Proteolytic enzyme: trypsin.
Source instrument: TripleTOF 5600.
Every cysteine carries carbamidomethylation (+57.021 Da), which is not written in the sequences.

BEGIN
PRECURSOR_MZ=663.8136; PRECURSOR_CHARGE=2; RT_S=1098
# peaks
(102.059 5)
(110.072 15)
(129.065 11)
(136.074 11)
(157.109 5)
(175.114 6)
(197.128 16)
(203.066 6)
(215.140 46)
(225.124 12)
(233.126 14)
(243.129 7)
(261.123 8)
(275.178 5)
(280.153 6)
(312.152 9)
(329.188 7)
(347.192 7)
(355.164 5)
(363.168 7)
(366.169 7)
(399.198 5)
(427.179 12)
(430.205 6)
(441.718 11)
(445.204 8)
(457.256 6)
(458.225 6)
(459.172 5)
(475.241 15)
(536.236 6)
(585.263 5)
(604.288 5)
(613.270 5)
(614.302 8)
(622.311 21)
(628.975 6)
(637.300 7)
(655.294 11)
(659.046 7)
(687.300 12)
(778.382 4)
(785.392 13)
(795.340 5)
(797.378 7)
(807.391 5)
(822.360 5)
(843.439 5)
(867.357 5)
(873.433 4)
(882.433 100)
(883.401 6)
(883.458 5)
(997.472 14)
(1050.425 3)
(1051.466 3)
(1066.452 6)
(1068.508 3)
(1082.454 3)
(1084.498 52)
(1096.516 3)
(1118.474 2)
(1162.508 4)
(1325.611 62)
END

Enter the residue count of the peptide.
Number of residues: 11.

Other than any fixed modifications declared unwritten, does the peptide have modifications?
No.

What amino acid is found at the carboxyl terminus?
Lysine (K)

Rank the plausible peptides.
EISDPYFQEAK
ID confidence: 0.99

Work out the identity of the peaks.
882.433 y7 | 1084.498 y9 | 215.140 a2 | 622.311 y5 | 997.472 y8 | 785.392 y6 | 225.124 b2-H2O | 427.179 b4-H2O | 687.300 b6-H2O | 441.718 y7^2+ | 136.074 imm Y | 655.294 precursor-NH3^2+ | 312.152 b3-H2O | 261.123 int. PY | 347.192 y3 | 329.188 y3-H2O | 458.225 y4-NH3 | 203.066 int. SD | 1162.508 b10-H2O

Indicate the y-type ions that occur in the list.
y3, y5, y6, y7, y8 and y9.

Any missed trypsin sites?
Missed cleavages: none.